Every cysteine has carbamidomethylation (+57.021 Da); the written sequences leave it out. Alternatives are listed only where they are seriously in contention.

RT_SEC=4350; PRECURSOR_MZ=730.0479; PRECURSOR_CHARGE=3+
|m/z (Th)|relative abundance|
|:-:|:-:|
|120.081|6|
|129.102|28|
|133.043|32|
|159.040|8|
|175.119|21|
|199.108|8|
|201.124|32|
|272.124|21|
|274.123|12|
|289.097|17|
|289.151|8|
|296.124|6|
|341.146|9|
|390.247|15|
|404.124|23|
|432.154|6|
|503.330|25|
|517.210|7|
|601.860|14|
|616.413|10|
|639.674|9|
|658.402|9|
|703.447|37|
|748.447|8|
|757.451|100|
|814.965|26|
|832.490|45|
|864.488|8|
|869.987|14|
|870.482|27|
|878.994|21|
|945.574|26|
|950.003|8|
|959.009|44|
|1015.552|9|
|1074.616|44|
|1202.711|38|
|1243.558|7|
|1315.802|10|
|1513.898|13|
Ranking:
1. (carb)-DLCQDPTIKELESIISKR 99%
Modifications: carbamylation on the N-terminus | Elemental formula: C92H158N26O33S | Precursor mass error: +0.6 ppm | Matched intensity: 93% | Taxon: Homo sapiens | Observed mass: 2187.122 Da | Order not fixed by the main ion series: P6-T7, S16-K17
Peak annotations: 175.119 = y1, 390.247 = y3, 503.330 = y4, 616.413 = y5, 703.447 = y6, 832.490 = y7, 945.574 = y8, 1074.616 = y9, 1202.711 = y10, 601.860 = y10++, 1315.802 = y11, 658.402 = y11++, 1513.898 = y13, 757.451 = y13++, 814.965 = y14++, 878.994 = y15++, 959.009 = y16++, 639.674 = y16+++, 1015.552 = y17++, 159.040 = b1, 272.124 = b2, 432.154 = b3, 1243.558 = b10, 748.447 = y13-H2O++, 869.987 = y15-H2O++, 870.482 = y15-NH3++, 950.003 = y16-H2O++, 199.108 = internal-PT, 201.124 = internal-SI, 274.123 = internal-LC, 289.097 = internal-CQ, 341.146 = internal-QDP, 404.124 = internal-CQD, 517.210 = internal-LCQD, 133.043 = immonium C(cam)

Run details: The sample was taken from Homo sapiens. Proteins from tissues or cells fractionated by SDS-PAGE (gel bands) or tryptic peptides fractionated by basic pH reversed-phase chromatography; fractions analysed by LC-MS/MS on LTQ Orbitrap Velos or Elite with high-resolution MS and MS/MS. The sample: clinical group: histologically normal; time: adult; material: natural killer cells; extract: basic reversed-phase peptide fractionation; method: basic reversed-phase fractionation, LTQ Orbitrap Elite; fraction: 02. Digestion of the proteins employed trypsin. Fragmentation type: HCD.